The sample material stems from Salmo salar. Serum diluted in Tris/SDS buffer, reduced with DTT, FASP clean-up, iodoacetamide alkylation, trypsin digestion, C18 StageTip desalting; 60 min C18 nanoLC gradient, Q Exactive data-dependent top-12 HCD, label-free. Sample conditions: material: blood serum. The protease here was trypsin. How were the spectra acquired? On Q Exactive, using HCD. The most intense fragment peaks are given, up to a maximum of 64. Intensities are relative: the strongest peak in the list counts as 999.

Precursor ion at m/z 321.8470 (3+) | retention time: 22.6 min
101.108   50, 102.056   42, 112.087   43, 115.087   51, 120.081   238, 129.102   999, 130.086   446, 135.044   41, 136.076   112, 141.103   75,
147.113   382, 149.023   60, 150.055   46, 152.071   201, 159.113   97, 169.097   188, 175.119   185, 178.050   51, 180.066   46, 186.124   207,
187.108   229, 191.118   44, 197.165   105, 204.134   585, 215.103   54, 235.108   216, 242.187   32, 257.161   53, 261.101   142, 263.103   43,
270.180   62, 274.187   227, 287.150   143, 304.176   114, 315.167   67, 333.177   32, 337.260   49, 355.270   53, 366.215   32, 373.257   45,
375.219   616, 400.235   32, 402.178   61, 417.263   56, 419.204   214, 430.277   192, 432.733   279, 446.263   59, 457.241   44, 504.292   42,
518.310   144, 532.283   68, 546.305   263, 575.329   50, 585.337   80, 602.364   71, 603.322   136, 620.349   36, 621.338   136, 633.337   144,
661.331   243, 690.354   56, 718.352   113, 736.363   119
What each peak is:
147.11: y1 +K
204.13: y2 +G
333.18: y3 +E
446.26: y4 +L
602.36: y5 +R
375.22: y6++ +F
432.73: y7++ +D
215.10: b2 +VD
129.10: y1-H2O
130.09: y1-NH3
186.12: y2-H2O
315.17: y3-H2O
585.34: y5-NH3
366.22: y6-H2O++
187.11: a2
417.26: internal FRL
419.20: internal DFR
546.31: internal FRLE
101.11: Imm-K
102.06: Imm-E
112.09: Imm-R-NH3
120.08: Imm-F
Sequence: VDFRLEGK, 99%
Error: +0.7 ppm
Intensity explained: 55%
Bond coverage: 7 of 7
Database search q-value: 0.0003
Order not shown by the fragments: none